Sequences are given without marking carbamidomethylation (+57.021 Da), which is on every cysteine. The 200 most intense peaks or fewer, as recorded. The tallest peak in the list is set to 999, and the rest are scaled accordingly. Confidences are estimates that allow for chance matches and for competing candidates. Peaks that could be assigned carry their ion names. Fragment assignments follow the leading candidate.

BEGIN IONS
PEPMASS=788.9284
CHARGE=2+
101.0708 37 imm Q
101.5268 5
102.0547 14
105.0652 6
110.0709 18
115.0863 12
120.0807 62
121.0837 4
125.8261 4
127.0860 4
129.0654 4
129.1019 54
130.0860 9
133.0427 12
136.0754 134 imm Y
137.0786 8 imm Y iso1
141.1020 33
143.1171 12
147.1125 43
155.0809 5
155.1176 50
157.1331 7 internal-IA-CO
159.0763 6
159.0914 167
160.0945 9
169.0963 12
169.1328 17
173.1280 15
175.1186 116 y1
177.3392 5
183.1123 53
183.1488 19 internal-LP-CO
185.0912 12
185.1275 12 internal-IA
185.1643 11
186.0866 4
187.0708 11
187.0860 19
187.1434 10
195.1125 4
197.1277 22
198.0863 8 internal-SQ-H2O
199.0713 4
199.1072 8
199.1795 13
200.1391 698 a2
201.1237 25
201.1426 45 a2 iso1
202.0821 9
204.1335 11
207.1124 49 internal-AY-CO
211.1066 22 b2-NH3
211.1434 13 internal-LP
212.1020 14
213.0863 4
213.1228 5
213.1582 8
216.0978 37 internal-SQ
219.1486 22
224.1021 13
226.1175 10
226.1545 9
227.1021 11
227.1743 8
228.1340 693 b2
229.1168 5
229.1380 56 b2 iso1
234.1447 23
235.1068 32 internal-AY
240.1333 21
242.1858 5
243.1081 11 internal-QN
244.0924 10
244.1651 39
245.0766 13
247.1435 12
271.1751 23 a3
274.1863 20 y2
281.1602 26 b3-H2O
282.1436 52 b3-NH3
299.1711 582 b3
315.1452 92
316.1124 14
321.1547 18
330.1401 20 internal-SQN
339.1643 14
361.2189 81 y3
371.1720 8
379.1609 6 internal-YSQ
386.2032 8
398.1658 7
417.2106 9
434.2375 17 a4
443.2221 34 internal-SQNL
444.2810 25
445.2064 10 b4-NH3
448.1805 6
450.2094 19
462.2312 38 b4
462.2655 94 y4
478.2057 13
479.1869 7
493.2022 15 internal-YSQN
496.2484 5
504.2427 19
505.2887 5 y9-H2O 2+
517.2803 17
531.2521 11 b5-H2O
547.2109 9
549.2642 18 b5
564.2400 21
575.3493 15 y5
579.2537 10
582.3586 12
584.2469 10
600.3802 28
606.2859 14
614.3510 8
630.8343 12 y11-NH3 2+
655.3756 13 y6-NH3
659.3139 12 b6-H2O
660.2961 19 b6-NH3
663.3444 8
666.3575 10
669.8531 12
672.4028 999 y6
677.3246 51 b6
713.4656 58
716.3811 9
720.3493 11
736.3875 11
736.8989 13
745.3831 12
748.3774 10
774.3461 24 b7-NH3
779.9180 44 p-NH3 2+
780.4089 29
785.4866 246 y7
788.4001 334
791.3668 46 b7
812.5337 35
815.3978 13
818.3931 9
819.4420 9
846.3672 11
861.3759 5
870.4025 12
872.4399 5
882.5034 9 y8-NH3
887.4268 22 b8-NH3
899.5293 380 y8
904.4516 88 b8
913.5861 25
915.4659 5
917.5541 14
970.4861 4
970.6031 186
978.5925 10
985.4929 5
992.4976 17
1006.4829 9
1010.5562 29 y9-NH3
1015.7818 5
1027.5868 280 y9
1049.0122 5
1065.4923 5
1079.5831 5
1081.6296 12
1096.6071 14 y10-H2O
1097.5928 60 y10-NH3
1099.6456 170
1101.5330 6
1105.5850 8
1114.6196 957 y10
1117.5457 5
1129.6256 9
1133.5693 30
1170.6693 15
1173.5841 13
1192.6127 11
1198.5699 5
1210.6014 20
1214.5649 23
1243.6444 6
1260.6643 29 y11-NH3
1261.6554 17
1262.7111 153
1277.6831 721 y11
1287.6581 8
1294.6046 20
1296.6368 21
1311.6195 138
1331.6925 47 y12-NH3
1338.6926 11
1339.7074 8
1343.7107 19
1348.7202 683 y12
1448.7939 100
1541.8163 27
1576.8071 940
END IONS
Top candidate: NIAYSQNLPITSVR via the M+1 peak
ID confidence: highly likely, 90%
Calculated monoisotopic mass: 1574.8417 Da; Explained intensity: 66%; Backbone bonds with an ion: 12 of 13; Precursor neutral mass: 1575.842 Da (M+1 peak)

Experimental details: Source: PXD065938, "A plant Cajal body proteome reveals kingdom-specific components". Sample species: Nicotiana benthamiana. Sample conditions: material: leaf nuclear fractions and isolated Cajal bodies; extract: fluorescence-activated sorted nuclei and particles, crosslink reversed; method: label-free, Orbitrap Exploris 480, top20 HCD; pooled peak list. Proteins were subjected to digestion with trypsin. Peaks come from MaxQuant's processed lists, in which most multiply charged fragments are given as 1+.